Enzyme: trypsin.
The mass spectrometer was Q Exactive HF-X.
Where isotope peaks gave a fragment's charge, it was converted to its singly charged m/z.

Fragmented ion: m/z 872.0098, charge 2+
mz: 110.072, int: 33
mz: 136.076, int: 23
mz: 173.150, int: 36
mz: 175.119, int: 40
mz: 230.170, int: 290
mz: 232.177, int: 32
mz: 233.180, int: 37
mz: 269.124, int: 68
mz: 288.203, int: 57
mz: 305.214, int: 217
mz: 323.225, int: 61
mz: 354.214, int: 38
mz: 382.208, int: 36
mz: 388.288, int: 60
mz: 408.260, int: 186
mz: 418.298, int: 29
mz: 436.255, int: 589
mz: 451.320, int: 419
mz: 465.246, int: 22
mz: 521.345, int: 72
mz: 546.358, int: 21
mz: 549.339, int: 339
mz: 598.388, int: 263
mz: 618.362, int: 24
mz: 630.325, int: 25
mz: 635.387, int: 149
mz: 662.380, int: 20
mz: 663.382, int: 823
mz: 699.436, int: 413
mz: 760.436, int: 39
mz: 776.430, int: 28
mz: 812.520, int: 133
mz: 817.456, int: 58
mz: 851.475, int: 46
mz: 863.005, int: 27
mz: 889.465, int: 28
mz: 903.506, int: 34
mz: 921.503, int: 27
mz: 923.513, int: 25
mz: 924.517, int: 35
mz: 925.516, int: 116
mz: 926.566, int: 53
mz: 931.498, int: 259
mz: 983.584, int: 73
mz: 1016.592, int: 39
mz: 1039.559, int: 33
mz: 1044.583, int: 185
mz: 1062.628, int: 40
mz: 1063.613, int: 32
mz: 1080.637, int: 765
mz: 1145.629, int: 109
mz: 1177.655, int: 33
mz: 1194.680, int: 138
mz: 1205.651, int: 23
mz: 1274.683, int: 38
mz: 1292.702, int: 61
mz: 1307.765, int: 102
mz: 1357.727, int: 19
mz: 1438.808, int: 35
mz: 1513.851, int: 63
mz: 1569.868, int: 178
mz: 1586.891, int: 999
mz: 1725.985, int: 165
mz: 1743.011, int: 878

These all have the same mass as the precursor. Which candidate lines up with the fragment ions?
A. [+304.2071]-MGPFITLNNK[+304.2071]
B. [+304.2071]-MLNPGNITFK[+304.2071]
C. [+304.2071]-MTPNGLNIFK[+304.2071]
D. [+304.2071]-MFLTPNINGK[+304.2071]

B. Looking at matched b and y ions, we get 4 for A, 18 for B, 6 for C and 4 for D.

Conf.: almost certain, 99%
Marked peaks: 451.320 -> y1; 598.388 -> y2; 699.436 -> y3; 812.520 -> y4; 926.566 -> y5; 983.584 -> y6; 1080.637 -> y7; 1194.680 -> y8; 1307.765 -> y9; 436.255 -> b1; 549.339 -> b2; 663.382 -> b3; 760.436 -> b4; 817.456 -> b5; 931.498 -> b6; 1044.583 -> b7; 1145.629 -> b8; 1292.702 -> b9; 1062.628 -> y7-18; 1063.613 -> y7-17; 1177.655 -> y8-17; 1274.683 -> b9-18; 408.260 -> a1; 521.345 -> a2; 635.387 -> a3; 903.506 -> a6; 1016.592 -> a7; 863.005 -> parent-18(2+); 1743.011 -> parent; 269.124 -> internal NPG; 382.208 -> internal LNPG; 630.325 -> internal PGNITF; 305.214 -> tag ion